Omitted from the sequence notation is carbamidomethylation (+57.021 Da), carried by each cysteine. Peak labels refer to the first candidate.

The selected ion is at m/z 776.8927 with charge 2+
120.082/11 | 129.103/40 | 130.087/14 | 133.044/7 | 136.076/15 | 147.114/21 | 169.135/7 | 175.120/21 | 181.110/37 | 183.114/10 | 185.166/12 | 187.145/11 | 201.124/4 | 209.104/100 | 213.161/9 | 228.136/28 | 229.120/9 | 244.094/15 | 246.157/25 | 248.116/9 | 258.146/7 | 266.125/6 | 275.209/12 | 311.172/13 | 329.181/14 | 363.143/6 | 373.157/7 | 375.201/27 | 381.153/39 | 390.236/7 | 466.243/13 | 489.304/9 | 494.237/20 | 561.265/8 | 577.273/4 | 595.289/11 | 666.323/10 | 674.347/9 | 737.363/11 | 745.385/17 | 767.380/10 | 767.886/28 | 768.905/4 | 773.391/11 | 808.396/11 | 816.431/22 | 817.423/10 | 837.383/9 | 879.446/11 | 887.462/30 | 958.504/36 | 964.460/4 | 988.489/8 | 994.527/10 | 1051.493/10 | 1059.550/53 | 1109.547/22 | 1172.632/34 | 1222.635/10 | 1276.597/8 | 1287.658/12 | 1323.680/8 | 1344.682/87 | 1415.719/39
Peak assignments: 175.12 y1 | 246.16 y2 | 375.20 y3 | 561.27 y5 | 674.35 y6 | 745.39 y7 | 816.43 y8 | 887.46 y9 | 958.50 y10 | 1059.55 y11 | 1172.63 y12 | 1287.66 y13 | 1344.68 y14 | 1415.72 y15 | 209.10 b2 | 266.13 b3 | 381.15 b4 | 494.24 b5 | 595.29 b6 | 666.32 b7 | 737.36 b8 | 808.40 b9 | 879.45 b10 | 248.12 b3-H2O | 363.14 b4-H2O | 577.27 b6-H2O | 181.11 a2 | 466.24 a5 | 767.89 parent-H2O++ | 201.12 int(DL-CO) | 229.12 int(DL) | 244.09 int(AGD)
What it could be:
- HAGDLTAAAALADEAR [almost certain]
Matched intensity: 67%
Bonds covered: 14 of 15
Observed mass: 1551.771 Da

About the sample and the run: Species sampled: Arabidopsis thaliana. The sample: strain: Col-0; genotype: wild type; material: seedlings (cotyledons); treatment: lincomycin; time: 6 days after sowing; extract: soluble protein fraction. The digesting enzyme was trypsin. The experiment used Q Exactive as its mass spectrometer.